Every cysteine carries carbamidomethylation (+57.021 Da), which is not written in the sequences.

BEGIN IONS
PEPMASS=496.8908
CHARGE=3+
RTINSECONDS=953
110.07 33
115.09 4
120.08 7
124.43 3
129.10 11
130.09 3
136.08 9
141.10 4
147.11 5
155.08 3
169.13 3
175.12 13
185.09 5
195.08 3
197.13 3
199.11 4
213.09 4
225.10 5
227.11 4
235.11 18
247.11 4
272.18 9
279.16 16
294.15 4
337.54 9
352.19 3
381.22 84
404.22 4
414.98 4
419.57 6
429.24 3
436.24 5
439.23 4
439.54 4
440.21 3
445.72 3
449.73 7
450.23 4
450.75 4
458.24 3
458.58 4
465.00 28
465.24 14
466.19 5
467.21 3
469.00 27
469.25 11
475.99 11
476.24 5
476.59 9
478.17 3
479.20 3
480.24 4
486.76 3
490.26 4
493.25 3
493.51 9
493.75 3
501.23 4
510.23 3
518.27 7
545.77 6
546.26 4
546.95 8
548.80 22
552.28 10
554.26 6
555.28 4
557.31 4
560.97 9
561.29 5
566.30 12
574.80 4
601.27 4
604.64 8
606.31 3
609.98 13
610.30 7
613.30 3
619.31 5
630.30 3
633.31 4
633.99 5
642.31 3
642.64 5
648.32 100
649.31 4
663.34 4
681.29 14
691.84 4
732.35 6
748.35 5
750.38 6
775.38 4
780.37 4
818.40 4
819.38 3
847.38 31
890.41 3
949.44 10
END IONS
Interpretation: DGPEAEAAGHTYDR, fair, 65%
Labelled peaks:
  110.07 Imm-H
  136.08 Imm-Y
  175.12 y1
  227.11 y3²⁺
  439.54 y12³⁺
  501.23 y9-H2O²⁺
  510.23 y9²⁺
  554.26 y4
  601.27 y11-H2O²⁺
  819.38 y7
  890.41 y8

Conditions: Sample origin: Homo sapiens. Proteins were digested with trypsin. For these measurements the instrument was Q Exactive and fragmentation was done by HCD.